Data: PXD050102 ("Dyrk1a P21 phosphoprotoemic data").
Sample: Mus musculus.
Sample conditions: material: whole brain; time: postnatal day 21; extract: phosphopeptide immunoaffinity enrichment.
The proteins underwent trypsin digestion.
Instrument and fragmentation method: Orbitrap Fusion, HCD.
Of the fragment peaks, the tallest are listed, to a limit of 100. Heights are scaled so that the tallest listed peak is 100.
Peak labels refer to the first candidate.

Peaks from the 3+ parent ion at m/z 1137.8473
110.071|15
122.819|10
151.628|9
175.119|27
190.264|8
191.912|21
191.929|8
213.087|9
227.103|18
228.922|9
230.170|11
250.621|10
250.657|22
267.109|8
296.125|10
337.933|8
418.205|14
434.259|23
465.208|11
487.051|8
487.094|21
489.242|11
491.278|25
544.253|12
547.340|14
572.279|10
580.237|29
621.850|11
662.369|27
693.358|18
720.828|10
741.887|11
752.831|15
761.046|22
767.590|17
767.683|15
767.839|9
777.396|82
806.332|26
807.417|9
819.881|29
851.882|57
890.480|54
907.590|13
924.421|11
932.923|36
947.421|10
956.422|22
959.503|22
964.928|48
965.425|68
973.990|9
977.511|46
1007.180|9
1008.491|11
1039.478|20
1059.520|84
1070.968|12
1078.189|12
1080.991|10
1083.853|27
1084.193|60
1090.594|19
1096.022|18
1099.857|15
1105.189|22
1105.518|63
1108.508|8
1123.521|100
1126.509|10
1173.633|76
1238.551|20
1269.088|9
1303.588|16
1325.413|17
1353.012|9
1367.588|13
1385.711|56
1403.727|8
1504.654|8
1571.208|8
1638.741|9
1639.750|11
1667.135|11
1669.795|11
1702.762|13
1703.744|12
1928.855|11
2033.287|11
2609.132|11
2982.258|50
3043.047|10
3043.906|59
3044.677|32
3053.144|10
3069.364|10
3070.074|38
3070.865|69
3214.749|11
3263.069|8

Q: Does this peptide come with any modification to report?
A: Yes, as follows: a TMTpro tag on the N-terminus, phosphorylation on T8 and oxidation on M22.

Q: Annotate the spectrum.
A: 175.119 y1 +R, 418.205 y3 +NE, 489.242 y4 +A, 1123.521 y9, 1238.551 y10 +D, 1367.588 y11 +E, 1504.654 y12 +H, 752.831 y12++, 1702.762 y14 +PT, 851.882 y14++, 1928.855 y16 +PE, 964.928 y16++, 1070.968 y18++ +PD, 434.259 b1 +[TMTpro]-E, 547.340 b2 +L, 662.369 b3 +D, 777.396 b4 +D, 890.480 b5 +I, 977.511 b6 +S, 1090.594 b7 +L, 572.279 y5-CH4SO, 1059.520 y9-CH4SO, 1105.518 y9-H2O, 1303.588 y11-CH4SO, 720.828 y12-CH4SO++, 819.881 y14-CH4SO++, 932.923 y16-CH4SO++, 956.422 y16-NH3++, 1269.088 y22-H3PO4++, 959.503 b6-H2O, 1173.633 b8-H3PO4, 1385.711 b10-H3PO4, 973.990 b15-H3PO4++, 1096.022 b17-H3PO4++, 1105.189 parent-H3PO4+++, 213.087 internal-PD, 227.103 internal-PE, 267.109 internal-HE, 465.208 internal-EPTH, 580.237 internal-PTHED, 110.071 imm. H, 965.425 y16++ iso1

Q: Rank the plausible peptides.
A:
- [TMTpro]-ELDDISLT[Phospho]PDPEPTHEDPNYLM[Oxidation]ANER (0.99)

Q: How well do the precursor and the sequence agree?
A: The error is +0.4 ppm relative to the theoretical m/z of 1137.8468.

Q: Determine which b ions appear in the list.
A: b1, b2, b3, b4, b5, b6 and b7.

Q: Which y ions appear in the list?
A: y1, y3, y4, y9, y10, y11, y12, y14, y16 and y18.